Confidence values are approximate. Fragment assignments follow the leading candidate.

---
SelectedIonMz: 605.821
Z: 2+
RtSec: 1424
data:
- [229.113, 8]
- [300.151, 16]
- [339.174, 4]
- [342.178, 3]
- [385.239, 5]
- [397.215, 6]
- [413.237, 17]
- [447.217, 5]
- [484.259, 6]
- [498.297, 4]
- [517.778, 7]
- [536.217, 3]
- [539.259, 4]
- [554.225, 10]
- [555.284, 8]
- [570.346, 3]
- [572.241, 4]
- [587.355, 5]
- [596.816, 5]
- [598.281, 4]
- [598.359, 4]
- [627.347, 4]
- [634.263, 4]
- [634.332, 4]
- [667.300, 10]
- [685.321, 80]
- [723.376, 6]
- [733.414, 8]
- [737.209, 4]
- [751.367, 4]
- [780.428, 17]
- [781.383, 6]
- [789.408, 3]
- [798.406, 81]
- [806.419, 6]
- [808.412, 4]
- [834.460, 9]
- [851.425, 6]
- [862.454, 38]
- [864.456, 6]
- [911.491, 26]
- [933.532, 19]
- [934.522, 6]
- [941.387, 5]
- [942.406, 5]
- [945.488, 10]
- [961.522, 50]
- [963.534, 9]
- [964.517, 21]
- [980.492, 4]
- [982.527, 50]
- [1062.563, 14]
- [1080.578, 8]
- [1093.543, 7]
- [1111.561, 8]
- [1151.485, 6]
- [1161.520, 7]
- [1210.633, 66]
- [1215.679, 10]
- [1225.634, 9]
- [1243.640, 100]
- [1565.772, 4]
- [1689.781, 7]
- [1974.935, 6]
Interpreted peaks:
798.406	y7
685.321	y6
1210.633	prec
982.527	y9
911.491	y8
964.517	y9-H2O
413.237	b4
300.151	b3
667.300	y6-H2O
1111.561	y10
229.113	b2
1093.543	y10-H2O
484.259	y4
397.215	y3
781.383	y7-NH3
596.816	prec-H2O(2+)
385.239	a4
598.281	y5
Shortlist: {"VEALISNSHQL": "high"}
Modified residues: none | Chemical formula: C52H87N15O18 | Monoisotopic mass: 1209.6354 Da | Intensity explained: 47% | Neutral mass: 1209.627 Da

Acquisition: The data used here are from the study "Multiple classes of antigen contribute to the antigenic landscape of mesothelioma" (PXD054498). The sample analysed here came from Homo sapiens. Recorded for this sample: material: pleural effusion cells; clinical group: epithelioid malignant pleural mesothelioma; extract: HLA class I peptides (W6/32 immunoprecipitation). These peptides were analyzed without prior protease digestion. Acquisition instrument: Bruker Daltonics timsTOF series.